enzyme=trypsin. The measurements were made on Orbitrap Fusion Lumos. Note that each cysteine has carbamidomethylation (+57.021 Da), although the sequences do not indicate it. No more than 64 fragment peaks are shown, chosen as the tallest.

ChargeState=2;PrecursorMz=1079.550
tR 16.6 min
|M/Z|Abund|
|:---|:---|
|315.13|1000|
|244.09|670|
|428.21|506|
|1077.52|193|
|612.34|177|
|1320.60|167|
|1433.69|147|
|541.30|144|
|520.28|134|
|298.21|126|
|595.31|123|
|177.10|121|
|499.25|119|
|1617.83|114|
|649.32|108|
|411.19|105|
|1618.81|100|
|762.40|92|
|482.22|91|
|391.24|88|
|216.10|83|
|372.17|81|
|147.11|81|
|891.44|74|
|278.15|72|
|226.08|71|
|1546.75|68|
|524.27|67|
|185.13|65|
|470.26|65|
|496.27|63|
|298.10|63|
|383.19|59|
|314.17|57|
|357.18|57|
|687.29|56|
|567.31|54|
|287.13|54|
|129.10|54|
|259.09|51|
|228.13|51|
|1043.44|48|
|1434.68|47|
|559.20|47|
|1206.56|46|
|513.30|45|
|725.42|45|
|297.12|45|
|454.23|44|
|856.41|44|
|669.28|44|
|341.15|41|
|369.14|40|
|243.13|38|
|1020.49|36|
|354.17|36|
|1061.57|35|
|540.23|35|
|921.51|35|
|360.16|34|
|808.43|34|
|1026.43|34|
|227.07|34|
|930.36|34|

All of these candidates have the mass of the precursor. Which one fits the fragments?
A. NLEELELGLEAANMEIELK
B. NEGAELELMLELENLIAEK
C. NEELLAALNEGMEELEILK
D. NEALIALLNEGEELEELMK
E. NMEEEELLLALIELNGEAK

Answer: D, NEALIALLNEGEELEELMK. The matched b and y ions number 4 for A, 3 for B, 3 for C, 20 for D and 1 for E.

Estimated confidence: near certain
Labelled peaks: 129.10 (y(1)-H2O), 147.11 (y(1)), 185.13 (internal-AL), 216.10 (a(2)), 226.08 (b(2)-H2O), 227.07 (b(2)-NH3), 228.13 (internal-LN), 243.13 (internal-EL), 244.09 (b(2)), 259.09 (internal-EE), 278.15 (y(2)), 287.13 (a(3)), 297.12 (b(3)-H2O), 298.10 (b(3)-NH3), 298.21 (internal-ALI), 314.17 (internal-EAL), 315.13 (b(3)), 354.17 (internal-EEL-H2O), 357.18 (internal-LNE), 372.17 (internal-EEL), 391.24 (y(3)), 411.19 (b(4)-NH3), 428.21 (b(4)), 470.26 (internal-LLNE), 513.30 (a(5)), 520.28 (y(4)), 524.27 (b(5)-NH3), 541.30 (b(5)), 595.31 (b(6)-NH3), 612.34 (b(6)), 649.32 (y(5)), 725.42 (b(7)), 762.40 (y(6)), 891.44 (y(7)), 1020.49 (y(8)), 1077.52 (y(9)), 1206.56 (y(10)), 1320.60 (y(11)), 1433.69 (y(12)), 1546.75 (y(13)), 1617.83 (y(14))